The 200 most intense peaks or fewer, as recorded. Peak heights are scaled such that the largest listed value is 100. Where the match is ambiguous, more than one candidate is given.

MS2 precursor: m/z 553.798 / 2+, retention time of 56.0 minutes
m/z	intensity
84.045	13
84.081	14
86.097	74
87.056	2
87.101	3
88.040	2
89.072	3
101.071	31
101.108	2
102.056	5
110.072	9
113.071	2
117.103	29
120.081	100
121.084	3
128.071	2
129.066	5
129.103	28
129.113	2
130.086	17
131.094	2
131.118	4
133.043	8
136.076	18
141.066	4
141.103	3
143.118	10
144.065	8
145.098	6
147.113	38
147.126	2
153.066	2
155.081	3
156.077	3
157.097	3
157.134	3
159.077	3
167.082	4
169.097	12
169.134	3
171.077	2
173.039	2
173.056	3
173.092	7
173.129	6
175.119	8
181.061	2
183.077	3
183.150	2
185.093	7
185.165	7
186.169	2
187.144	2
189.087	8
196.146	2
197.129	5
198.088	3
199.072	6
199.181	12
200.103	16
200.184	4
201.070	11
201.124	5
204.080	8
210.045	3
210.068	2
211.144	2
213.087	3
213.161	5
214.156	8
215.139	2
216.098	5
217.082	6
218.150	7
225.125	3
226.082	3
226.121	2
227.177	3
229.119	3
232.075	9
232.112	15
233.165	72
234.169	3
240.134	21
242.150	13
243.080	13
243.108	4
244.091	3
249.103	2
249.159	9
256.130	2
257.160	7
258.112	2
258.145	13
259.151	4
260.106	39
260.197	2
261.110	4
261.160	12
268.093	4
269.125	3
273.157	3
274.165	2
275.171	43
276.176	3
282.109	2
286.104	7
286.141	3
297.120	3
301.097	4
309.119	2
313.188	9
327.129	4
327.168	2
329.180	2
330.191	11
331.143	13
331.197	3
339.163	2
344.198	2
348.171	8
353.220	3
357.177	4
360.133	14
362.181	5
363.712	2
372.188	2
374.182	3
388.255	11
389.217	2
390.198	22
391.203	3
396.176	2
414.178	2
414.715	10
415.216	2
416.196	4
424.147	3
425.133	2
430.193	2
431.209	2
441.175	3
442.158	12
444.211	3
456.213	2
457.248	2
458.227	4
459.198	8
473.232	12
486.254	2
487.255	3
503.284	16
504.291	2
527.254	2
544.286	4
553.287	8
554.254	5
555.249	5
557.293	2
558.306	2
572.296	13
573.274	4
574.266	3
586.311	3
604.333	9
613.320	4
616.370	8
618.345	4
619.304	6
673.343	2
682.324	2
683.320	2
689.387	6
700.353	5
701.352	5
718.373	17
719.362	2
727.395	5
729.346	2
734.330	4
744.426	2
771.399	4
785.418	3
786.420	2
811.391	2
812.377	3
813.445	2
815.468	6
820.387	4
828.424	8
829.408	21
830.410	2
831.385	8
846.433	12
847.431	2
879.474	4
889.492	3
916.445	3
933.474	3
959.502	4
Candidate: FLQNTDLQK
Probability: 99%
PTMs: none | Molecular formula: C49H79N13O16 | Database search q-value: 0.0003 | Residues whose order the peaks leave open: F1-L2
Marked peaks: 147.113 y1, 275.171 y2, 388.255 y3, 503.284 y4, 604.333 y5, 718.373 y6, 846.433 y7, 261.160 b2, 389.217 b3, 129.103 y1-H2O, 130.086 y1-NH3, 257.160 y2-H2O, 258.145 y2-NH3, 486.254 y4-NH3, 701.352 y6-NH3, 828.424 y7-H2O, 829.408 y7-NH3, 414.715 y7-H2O++, 233.165 a2, 189.087 internal TD-CO, 198.088 internal NT-H2O, 199.072 internal TD-H2O, 201.124 internal DL-CO, 214.156 internal LQ-CO, 216.098 internal NT, 217.082 internal TD, 229.119 internal DL, 242.150 internal LQ, 243.108 internal QN, 357.177 internal DLQ, 444.211 internal NTDL, 458.227 internal TDLQ, 84.045 imm Q-NH3, 84.081 imm K-NH3, 86.097 imm L/I, 87.056 imm N, 88.040 imm D, 101.071 imm Q, 101.108 imm K, 120.081 imm F, 87.101 imm L/I M+1, 121.084 imm F M+1, 234.169 a2 M+1, 259.151 y2-NH3 M+1, 276.176 y2 M+1, 415.216 y7-H2O++ M+1, 504.291 y4 M+1, 830.410 y7-NH3 M+1, 847.431 y7 M+1

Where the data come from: Organisms in this study: Caenorhabditis elegans and Homo sapiens. Digestion was done with trypsin. Peptides were fragmented with HCD and the spectra were recorded on Q Exactive HF.